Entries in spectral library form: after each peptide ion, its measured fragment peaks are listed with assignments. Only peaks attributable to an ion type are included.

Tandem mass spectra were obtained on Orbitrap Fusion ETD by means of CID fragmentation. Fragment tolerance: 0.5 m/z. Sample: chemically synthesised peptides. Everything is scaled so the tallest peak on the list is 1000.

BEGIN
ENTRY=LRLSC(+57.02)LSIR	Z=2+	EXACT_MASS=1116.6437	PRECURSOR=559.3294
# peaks
1. 175.1 | 182 (y1)
2. 253.2 | 326 (b2-NH3)
3. 270.2 | 171 (b2)
4. 288.2 | 65 (y2)
5. 358.3 | 65 (y3-NH3)
6. 366.3 | 41 (b3-NH3)
7. 375.3 | 86 (y3)
8. 488.3 | 149 (y4)
9. 550.2 | 551 (prec-H2O^2+)
10. 648.5 | 134 (y5)
11. 715.5 | 99 (a6)
12. 717.5 | 45 (y6-H2O)
13. 735.4 | 365 (y6)
14. 736.4 | 100 (y6 isotope)
15. 743.4 | 172 (b6)
16. 744.6 | 61 (b6 isotope)
17. 812.5 | 179 (b7-H2O)
18. 813.6 | 95 (b7-H2O isotope)
19. 830.5 | 346 (b7)
20. 848.5 | 1000 (y7)
21. 849.5 | 345 (y7 isotope)
22. 915.6 | 289 (a8)
23. 943.6 | 424 (b8)
24. 944.5 | 176 (b8 isotope)
25. 987.6 | 82 (y8-NH3)
END
Match confidence: 0.99

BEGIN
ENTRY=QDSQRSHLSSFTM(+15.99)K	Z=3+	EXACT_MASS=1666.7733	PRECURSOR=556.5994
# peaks
1. 411.7 | 97 (b7-NH3^2+ or b7-H2O^2+)
2. 475.8 | 82 (y12^3+)
3. 476.9 | 101 (b8^2+)
4. 542.3 | 50 (y4)
5. 550.9 | 1000 (prec-H2O^3+)
6. 629.3 | 36 (y5)
7. 713.0 | 96 (y12^2+)
8. 716.4 | 117 (y6)
9. 717.4 | 42 (y6 isotope)
10. 829.4 | 46 (y7)
11. 830.4 | 27 (y7 isotope)
END
Match confidence: 0.99

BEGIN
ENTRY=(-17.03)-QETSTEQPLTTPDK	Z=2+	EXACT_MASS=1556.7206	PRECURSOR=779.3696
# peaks
1. 359.2 | 282 (y3)
2. 360.1 | 67 (y3 isotope)
3. 429.3 | 56 (b4)
4. 442.3 | 43 (y4-H2O)
5. 460.3 | 498 (y4)
6. 461.3 | 135 (y4 isotope)
7. 512.2 | 141 (b5-H2O)
8. 530.2 | 52 (b5)
9. 561.3 | 174 (y5)
10. 562.3 | 64 (y5 isotope)
11. 641.3 | 441 (b6-H2O)
12. 659.3 | 204 (b6)
13. 770.7 | 612 (prec-H2O^2+)
14. 771.5 | 1000 (y7)
15. 772.5 | 333 (y7 isotope)
16. 787.3 | 93 (b7)
17. 899.5 | 378 (y8)
18. 900.5 | 212 (y8 isotope)
19. 997.4 | 124 (b9)
20. 998.4 | 69 (b9 isotope)
21. 1028.5 | 149 (y9)
22. 1029.5 | 89 (y9 isotope)
23. 1080.5 | 68 (b10-H2O)
24. 1098.5 | 299 (b10)
25. 1099.5 | 239 (b10 isotope)
26. 1129.6 | 64 (y10)
27. 1130.5 | 46 (y10 isotope)
28. 1181.5 | 233 (b11-H2O)
END
Match confidence: 0.99